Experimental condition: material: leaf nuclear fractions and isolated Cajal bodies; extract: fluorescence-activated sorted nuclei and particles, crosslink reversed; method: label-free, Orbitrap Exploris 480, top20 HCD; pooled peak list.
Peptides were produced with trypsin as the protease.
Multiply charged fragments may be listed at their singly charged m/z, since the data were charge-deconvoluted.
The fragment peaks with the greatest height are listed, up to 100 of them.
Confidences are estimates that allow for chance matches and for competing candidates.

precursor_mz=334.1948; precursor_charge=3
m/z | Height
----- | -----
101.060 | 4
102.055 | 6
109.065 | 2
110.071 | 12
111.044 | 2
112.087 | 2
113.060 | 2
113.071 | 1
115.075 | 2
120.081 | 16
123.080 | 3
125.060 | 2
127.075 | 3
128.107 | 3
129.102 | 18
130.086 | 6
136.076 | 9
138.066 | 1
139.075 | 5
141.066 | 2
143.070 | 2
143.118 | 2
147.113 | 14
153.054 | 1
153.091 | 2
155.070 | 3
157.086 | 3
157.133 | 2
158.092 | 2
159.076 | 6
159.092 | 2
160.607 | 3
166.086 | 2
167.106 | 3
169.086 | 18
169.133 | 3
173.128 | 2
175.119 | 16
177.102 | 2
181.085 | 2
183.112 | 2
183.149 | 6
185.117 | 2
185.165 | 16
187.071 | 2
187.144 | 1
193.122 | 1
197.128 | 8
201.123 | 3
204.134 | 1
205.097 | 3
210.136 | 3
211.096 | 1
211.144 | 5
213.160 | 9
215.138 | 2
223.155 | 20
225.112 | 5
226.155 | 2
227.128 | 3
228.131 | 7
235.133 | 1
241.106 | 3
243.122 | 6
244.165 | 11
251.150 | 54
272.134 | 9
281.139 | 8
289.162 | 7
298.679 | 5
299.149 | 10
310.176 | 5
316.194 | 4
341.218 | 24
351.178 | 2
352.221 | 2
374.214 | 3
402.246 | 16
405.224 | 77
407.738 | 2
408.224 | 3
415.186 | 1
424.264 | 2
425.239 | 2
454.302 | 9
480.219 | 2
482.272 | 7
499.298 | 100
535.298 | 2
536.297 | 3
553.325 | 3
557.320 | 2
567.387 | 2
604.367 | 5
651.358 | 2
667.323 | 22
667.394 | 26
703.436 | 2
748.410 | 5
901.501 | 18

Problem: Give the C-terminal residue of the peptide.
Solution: R, that is, arginine.

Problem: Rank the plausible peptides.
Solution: HIPGPPINR - firm, 99%

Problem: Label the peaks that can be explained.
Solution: 110.07 = imm H; 112.09 = imm R-NH3; 158.09 = y_1-NH3; 175.12 = y_1; 183.15 = internal IP-CO; 211.14 = internal IP; 223.16 = a_2; 251.15 = b_2; 272.13 = y_2-NH3; 289.16 = y_2; 298.68 = y_5²⁺; 402.25 = y_3; 405.22 = b_4; 482.27 = y_4-NH3; 499.30 = y_4

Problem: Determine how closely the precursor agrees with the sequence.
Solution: m/z calculated: 334.1944. Resulting error: +1.2 ppm.

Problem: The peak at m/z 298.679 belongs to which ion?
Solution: m/z 298.679 is due to y_5²⁺, that is, the last 5 residues (PPINR), charge 2+.

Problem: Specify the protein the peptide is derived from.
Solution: WAS/WASL-interacting protein family member 1 isoform X1 (LOC104222696, A0A1U7W4Y9, Nicotiana sylvestris), residues 198 to 206; it is shared, with other genes numbering 1.

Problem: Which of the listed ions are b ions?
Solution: b2 and b4.